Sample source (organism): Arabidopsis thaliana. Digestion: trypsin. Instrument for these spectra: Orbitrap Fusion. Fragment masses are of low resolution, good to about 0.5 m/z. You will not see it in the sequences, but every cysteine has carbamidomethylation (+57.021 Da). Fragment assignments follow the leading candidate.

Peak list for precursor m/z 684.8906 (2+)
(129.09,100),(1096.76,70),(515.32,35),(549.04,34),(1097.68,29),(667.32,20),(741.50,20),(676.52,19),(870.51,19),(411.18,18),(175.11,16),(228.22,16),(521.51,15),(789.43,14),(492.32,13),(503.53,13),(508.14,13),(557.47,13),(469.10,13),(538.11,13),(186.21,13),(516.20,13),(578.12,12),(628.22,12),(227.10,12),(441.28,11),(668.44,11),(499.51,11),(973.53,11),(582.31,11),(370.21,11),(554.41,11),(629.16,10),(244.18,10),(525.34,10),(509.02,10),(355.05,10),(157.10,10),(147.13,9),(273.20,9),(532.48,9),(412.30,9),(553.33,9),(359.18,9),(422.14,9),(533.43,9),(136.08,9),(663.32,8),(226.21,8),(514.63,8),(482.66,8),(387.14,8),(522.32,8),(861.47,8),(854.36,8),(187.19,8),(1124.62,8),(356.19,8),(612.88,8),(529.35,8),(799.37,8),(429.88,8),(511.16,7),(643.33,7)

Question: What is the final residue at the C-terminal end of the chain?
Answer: The residue is lysine (K).

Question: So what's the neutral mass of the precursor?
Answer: The value is 1367.767 Da, the product of (m/z − 1.00728) and 2.

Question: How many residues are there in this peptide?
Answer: It has 13 residues.

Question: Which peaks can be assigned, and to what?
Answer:
129.09 → y1-18
147.13 → y1
273.20 → b3
370.21 → b4
515.32 → y5
516.20 → y5 isotope
549.04 → y10^2
612.88 → y11^2
628.22 → b6 or y6
741.50 → y7 or b7
854.36 → b8
870.51 → y8
1096.76 → y10
1097.68 → y10 isotope

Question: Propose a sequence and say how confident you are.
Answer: {"SGKPEEILPSLAK": "very high, 99%"}